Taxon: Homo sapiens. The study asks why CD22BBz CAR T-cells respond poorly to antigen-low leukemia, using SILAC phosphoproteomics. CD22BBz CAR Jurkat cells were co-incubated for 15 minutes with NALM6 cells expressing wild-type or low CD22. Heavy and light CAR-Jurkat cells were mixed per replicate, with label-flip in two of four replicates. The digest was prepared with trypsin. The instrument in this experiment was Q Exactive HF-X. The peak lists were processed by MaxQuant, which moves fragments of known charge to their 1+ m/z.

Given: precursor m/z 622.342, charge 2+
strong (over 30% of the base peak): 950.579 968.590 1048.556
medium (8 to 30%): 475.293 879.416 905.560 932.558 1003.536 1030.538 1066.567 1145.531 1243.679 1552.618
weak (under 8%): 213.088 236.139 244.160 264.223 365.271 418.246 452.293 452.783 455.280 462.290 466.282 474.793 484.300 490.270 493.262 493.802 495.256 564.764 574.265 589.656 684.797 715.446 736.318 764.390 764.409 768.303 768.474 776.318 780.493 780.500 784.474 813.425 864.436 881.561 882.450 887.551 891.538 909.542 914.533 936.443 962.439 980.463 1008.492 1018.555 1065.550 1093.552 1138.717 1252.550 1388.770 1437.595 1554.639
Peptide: R(+6)EEETLDTIK(+4), low, 55% / another sequence or form, low, 45%
Fragment ions:
264.223 y(2)+
365.271 y(3)+
764.390 b(6)+
879.416 b(7)+
980.463 b(8)+
1093.552 b(9)+
462.290 y(4)-H2O+
1065.550 a(9)+
1243.679 precursor+